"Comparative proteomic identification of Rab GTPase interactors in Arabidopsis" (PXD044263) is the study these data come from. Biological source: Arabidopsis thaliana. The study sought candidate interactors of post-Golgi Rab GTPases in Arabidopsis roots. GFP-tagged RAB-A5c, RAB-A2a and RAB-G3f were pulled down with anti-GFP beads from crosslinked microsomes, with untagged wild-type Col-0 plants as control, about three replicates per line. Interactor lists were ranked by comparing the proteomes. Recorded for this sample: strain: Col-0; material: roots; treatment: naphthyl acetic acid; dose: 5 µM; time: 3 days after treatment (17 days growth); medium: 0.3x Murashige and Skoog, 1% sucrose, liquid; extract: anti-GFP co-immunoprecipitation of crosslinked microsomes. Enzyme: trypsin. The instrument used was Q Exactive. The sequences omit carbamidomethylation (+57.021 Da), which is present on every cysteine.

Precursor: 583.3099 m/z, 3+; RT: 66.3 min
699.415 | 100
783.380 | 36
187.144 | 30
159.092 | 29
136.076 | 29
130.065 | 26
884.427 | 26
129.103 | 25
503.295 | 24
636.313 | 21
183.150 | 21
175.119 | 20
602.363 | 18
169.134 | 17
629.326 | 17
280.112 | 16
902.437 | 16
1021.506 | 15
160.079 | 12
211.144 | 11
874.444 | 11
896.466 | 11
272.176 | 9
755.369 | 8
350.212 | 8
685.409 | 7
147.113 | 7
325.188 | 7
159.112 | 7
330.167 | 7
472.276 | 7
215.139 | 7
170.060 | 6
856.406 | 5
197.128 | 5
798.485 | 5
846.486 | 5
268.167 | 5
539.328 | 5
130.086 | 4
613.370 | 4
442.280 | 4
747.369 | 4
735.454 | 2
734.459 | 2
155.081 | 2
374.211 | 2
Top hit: LRETEWSFPVQVTR
Estimated confidence: very likely
Mods: none
Formula: C79H122N22O23
Calculated mass: 1746.9053 Da
Error: +1.5 ppm
Share of listed intensity explained: 42%
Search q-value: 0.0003
Order not shown by the fragments: L1-E5, W6-S7, Q11-T13
Peak annotations:
699.415 | 100 y6
783.380 | 36 unassigned
187.144 | 30 unassigned
159.092 | 29 immonium W
136.076 | 29 unassigned
130.065 | 26 unassigned
884.427 | 26 b7-H2O
129.103 | 25 unassigned
503.295 | 24 y4
636.313 | 21 unassigned
183.150 | 21 unassigned
175.119 | 20 y1
602.363 | 18 y5
169.134 | 17 unassigned
629.326 | 17 b5
280.112 | 16 unassigned
902.437 | 16 b7
1021.506 | 15 unassigned
160.079 | 12 unassigned
211.144 | 11 unassigned
874.444 | 11 a7
896.466 | 11 unassigned
272.176 | 9 unassigned
755.369 | 8 unassigned
350.212 | 8 y6^2
685.409 | 7 unassigned
147.113 | 7 unassigned
325.188 | 7 int. PVQ
159.112 | 7 unassigned
330.167 | 7 unassigned
472.276 | 7 unassigned
215.139 | 7 unassigned
170.060 | 6 unassigned
856.406 | 5 unassigned
197.128 | 5 unassigned
798.485 | 5 unassigned
846.486 | 5 y7
268.167 | 5 unassigned
539.328 | 5 unassigned
130.086 | 4 unassigned
613.370 | 4 unassigned
442.280 | 4 unassigned
747.369 | 4 unassigned
735.454 | 2 unassigned
734.459 | 2 unassigned
155.081 | 2 unassigned
374.211 | 2 unassigned